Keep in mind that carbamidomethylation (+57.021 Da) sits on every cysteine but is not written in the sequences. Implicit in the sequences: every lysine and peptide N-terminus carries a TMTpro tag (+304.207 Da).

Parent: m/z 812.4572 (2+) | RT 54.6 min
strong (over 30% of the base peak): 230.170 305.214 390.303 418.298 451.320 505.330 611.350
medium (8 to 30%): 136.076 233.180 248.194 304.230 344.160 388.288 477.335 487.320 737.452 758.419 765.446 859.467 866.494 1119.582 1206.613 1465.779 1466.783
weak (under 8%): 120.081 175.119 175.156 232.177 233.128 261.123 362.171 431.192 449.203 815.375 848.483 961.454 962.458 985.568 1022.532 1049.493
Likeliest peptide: ISPYTFCK, probability 0.99
Modifications: only the fixed ones | Chemical formula: C63[13C]14H120N12[15N]4O19S | Calculated monoisotopic mass: 1622.8987 Da | Precursor error: +0.7 ppm | Explained intensity: 79% | Backbone bonds with an ion: 7 of 7 | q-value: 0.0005 | Species: Rattus norvegicus | Stretches of unproven order: none
Ion assignments:
451.320	y1
611.350	y2
758.419	y3
859.467	y4
1022.532	y5
1119.582	y6
1206.613	y7
418.298	b1
505.330	b2
765.446	b4
866.494	b5
487.320	b2-H2O
848.483	b5-H2O
390.303	a1
477.335	a2
737.452	a4
233.128	internal-PY-CO
261.123	internal-PY
344.160	internal-PYT-H2O
362.171	internal-PYT
449.203	internal-SPYT
120.081	F immonium
136.076	Y immonium
305.214	whole tag

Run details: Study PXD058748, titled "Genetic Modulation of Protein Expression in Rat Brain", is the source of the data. The material is from Rattus norvegicus. Sample details: material: whole brain. The proteins were cleaved with trypsin. Which instrument and fragmentation? Orbitrap Fusion and HCD.